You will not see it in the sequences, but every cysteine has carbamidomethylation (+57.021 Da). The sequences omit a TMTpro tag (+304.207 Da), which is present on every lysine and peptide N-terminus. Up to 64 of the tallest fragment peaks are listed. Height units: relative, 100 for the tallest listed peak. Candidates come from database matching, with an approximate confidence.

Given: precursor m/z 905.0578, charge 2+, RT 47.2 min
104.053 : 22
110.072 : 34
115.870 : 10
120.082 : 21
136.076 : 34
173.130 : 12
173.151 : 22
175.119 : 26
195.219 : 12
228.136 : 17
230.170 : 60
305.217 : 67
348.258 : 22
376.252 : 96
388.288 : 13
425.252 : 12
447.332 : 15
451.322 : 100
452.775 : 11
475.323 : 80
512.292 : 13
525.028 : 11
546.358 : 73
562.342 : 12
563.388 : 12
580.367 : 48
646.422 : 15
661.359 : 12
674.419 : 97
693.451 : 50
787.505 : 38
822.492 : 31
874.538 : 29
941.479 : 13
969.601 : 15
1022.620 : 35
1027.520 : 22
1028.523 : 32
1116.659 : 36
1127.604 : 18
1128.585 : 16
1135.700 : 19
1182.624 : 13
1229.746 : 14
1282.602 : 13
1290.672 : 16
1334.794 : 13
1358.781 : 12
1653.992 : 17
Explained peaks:
  451.322 y1
  580.367 y2
  693.451 y3
  822.492 y4
  1022.620 y6
  1135.700 y7
  1334.794 y9
  376.252 b1
  475.323 b2
  546.358 b3
  674.419 b4
  787.505 b5
  874.538 b6
  1116.659 b8
  1229.746 b9
  1358.781 b10
  969.601 b7-18
  348.258 a1
  447.332 a2
  646.422 a4
  305.217 tag ion
Top candidate: AVAQLSLELEK
Confidence: high
Modifications: only the fixed ones
Chemical formula: C69[13C]14H143N15[15N]4O24
Matched intensity: 63%
Protein match: Coiled-coil domain-containing protein 127 (Ccdc127, Q3TC33)
Species: Mus musculus
Observed mass: 1808.101 Da
Residues the ladder does not order: none

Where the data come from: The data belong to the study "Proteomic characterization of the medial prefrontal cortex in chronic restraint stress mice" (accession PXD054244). Sample source (organism): Mus musculus. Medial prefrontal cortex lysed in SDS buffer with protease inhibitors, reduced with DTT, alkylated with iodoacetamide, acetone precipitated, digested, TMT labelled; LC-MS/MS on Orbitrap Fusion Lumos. Sample conditions: material: medial prefrontal cortex. Protein cleavage by trypsin. Instrument | Orbitrap Fusion Lumos.